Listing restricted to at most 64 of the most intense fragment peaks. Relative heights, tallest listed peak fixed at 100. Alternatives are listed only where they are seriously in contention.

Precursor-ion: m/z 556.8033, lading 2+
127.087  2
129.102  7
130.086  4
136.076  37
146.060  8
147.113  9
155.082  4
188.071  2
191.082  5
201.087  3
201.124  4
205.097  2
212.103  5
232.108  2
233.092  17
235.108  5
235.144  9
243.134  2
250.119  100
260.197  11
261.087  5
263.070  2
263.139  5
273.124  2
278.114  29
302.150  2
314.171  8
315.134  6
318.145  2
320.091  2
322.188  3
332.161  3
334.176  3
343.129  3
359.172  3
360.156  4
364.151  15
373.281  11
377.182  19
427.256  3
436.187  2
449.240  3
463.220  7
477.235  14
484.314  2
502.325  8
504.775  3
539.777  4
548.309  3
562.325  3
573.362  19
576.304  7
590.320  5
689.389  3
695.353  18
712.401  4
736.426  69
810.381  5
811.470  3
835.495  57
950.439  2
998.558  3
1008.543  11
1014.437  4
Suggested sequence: NYVYAELLK - 0.99
Formula: C53H81N11O15; Theoretical neutral mass: 1111.5914 Da; Precursor error: +0.6 ppm; Matched intensity: 75%; Cleavages seen: 8 of 8; Organism: Sulfurospirillum multivorans; Precursor neutral mass: 1111.592 Da; Residues the ladder does not order: none
Ions assigned: 147.113 y1 | 260.197 y2 | 373.281 y3 | 502.325 y4 | 573.362 y5 | 736.426 y6 | 835.495 y7 | 998.558 y8 | 278.114 b2 | 377.182 b3 | 129.102 y1-H2O | 130.086 y1-NH3 | 484.314 y4-H2O | 261.087 b2-NH3 | 359.172 b3-H2O | 360.156 b3-NH3 | 250.119 a2 | 201.087 int AE | 235.108 int YA | 235.144 int YV-CO | 243.134 int EL | 263.139 int YV | 314.171 int AEL | 334.176 int VYA | 364.151 int YAE | 427.256 int AELL | 463.220 int VYAE | 477.235 int YAEL | 136.076 Imm-Y

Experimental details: Species in the dataset: Sulfurospirillum multivorans and Sulfurospirillum cavolei NBRC 109482. Enzymatic digestion was performed using trypsin. Fragmentation: HCD; instrument: Orbitrap Fusion.